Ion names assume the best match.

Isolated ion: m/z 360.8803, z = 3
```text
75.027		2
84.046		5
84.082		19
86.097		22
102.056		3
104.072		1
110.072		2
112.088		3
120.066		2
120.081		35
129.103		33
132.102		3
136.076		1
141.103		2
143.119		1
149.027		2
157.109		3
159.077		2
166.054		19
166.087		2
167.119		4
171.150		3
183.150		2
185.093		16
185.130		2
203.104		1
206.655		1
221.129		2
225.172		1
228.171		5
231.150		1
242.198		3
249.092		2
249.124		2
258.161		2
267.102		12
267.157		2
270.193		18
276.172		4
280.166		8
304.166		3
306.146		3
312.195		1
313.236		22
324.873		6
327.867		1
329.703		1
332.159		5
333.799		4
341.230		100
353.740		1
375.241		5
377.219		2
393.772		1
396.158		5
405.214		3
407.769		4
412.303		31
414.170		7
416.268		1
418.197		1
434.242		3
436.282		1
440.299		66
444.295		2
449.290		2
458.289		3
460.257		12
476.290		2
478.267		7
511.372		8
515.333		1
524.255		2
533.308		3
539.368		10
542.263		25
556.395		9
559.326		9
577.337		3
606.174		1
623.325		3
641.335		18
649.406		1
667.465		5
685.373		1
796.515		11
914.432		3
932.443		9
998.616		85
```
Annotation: b3 at 341.230, b4 at 440.299, imm. F at 120.081, a4 at 412.303, y4 at 542.263, a3 at 313.236, imm. L/I at 86.097, imm. K-NH3 at 84.082, y1 at 166.054, b2 at 270.193, y5 at 641.335, y2 at 267.102, b7-H2O at 796.515, b5 at 539.368, a5 at 511.372, y3 at 414.170, y4-CH4SO at 478.267, int(VKF) at 375.241, b6 at 667.465, int(VK) at 228.171, y3-H2O at 396.158, b7^2 at 407.769, int(KF) at 276.172, a2 at 242.198, y5-CH4SO at 577.337, b8^2 at 458.289, y1-CH4SO at 102.056, imm. R-NH3 at 112.088, y5-H2O at 623.325, int(LA) at 185.130, int(FT) at 249.124, int(KFT) at 377.219, y4-H2O at 524.255, y2-H2O at 249.092, b8-H2O^2 at 449.290, int(VKFT) at 476.290, int(FT-CO) at 221.129, y2-CH4SO at 203.104
Top hit: RLAVVKFTM(+15.99), almost certain
Calculated monoisotopic mass: 1079.6161 Da | Error: +2.7 ppm | Source protein: Thioredoxin-like protein 1 (TXNL1, O43396) | Position in protein: 23-31 | Taxon: Homo sapiens | Measured neutral mass: 1079.619 Da

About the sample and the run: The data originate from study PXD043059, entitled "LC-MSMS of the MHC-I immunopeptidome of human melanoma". Source organism: Homo sapiens. Protease treatment was omitted before the peptides were measured. Spectra were acquired on orbitrap.